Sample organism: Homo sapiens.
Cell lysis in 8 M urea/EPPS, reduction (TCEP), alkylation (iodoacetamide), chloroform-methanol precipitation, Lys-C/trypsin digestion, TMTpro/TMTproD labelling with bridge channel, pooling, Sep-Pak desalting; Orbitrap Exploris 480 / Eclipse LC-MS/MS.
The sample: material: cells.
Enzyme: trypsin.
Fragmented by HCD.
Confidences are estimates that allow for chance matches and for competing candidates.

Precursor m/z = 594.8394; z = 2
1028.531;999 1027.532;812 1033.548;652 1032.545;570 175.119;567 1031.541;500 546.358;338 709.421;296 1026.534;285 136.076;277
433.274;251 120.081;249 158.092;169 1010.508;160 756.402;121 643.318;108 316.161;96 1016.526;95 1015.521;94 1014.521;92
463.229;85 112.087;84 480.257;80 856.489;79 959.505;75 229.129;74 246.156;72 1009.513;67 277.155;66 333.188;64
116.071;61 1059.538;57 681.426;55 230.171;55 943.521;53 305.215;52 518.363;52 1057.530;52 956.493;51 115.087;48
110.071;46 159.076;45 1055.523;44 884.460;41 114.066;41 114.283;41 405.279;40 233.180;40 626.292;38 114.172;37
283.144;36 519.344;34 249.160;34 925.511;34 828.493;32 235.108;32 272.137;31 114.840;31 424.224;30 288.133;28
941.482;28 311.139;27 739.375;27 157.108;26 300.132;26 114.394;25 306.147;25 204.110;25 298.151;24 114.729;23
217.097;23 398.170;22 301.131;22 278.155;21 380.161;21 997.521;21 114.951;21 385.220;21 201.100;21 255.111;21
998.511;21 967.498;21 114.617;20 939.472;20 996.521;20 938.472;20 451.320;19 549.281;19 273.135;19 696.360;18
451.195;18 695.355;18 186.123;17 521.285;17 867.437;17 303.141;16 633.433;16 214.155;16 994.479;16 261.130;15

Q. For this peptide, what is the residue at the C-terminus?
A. The residue is arginine (R).

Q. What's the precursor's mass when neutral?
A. Applying (m/z − 1.00728) × 2 yields 1187.664 Da.

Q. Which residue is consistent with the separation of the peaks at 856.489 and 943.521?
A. The peaks are 87.032 apart, matching serine (S) with residue mass 87.032.

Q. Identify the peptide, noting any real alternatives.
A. [+304.2071]-QLYFSAR
Match probability: 0.99

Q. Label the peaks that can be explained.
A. 175.12 = y1, 246.16 = y2, 333.19 = y3, 480.26 = y4, 643.32 = y5, 756.40 = y6, 433.27 = b1, 546.36 = b2, 709.42 = b3, 856.49 = b4, 943.52 = b5, 157.11 = y1-H2O, 158.09 = y1-NH3, 229.13 = y2-NH3, 316.16 = y3-NH3, 463.23 = y4-NH3, 626.29 = y5-NH3, 739.38 = y6-NH3, 925.51 = b5-H2O, 405.28 = a1, 518.36 = a2, 681.43 = a3, 828.49 = a4, 288.13 = FSA-H2O internal, 306.15 = FSA internal, 380.16 = YFS-H2O internal, 398.17 = YFS internal, 424.22 = LYF internal, 112.09 = imm. R-NH3, 120.08 = imm. F, 136.08 = imm. Y, 305.22 = cleaved tag

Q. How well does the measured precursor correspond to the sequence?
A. The calculated m/z comes out at 594.8385, for an error of +1.6 ppm.

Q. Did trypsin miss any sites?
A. No.

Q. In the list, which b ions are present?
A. b1, b2, b3, b4 and b5.